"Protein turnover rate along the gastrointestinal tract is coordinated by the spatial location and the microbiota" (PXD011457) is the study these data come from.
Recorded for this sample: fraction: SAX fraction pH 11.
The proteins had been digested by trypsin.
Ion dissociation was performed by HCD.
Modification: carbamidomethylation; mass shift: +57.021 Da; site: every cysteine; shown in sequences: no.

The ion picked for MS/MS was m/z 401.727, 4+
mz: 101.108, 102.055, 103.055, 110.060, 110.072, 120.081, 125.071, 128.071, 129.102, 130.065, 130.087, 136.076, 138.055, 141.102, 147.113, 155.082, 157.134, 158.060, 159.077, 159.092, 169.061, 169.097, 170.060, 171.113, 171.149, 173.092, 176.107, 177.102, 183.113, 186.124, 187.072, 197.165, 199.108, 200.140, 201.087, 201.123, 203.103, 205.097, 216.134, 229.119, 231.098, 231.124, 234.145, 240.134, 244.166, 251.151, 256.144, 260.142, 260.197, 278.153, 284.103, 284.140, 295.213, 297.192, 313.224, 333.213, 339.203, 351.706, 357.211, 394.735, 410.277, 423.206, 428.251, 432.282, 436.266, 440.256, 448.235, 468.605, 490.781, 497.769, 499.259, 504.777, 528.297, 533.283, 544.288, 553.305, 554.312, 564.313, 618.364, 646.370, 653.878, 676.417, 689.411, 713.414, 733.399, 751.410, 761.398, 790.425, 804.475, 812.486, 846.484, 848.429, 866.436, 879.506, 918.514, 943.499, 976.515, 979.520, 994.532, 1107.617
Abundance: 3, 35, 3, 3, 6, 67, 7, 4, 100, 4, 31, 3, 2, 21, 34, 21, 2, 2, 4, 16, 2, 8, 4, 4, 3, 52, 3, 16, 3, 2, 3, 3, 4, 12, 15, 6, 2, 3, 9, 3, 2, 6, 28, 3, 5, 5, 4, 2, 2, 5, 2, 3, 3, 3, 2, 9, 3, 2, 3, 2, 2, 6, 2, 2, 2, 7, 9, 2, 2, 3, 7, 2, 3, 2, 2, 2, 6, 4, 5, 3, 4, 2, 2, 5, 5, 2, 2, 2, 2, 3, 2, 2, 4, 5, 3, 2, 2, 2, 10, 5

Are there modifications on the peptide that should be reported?
No, nothing to report.

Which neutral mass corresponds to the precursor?
The neutral mass is 1602.879 Da, from (m/z − 1.00728) × 4.

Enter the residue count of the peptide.
15 amino acid residues.

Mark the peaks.
101.11 [immonium K]; 102.06 [immonium E]; 120.08 [immonium F]; 129.10 [y(1)-H2O]; 130.09 [y(1)-NH3]; 147.11 [y(1)]; 173.09 [a(2)]; 201.09 [b(2)]; 216.13 [y(2)-H2O]; 234.15 [y(2)]; 240.13 [b(5)-H2O++]; 297.19 [int PAK]; 313.22 [int AKI]; 351.71 [y(13)++++]; 357.21 [int KID]; 410.28 [int PAKI]; 428.25 [int AKID]; 440.26 [y(8)++]; 468.61 [y(13)+++]; 497.77 [y(9)++]; 554.31 [y(10)++]; 618.36 [y(11)++]; 653.88 [y(12)++]; 879.51 [y(8)]; 976.52 [y(9)-H2O]; 994.53 [y(9)]; 1107.62 [y(10)]

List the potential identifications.
AEPAKIDAFRASLSK [near certain]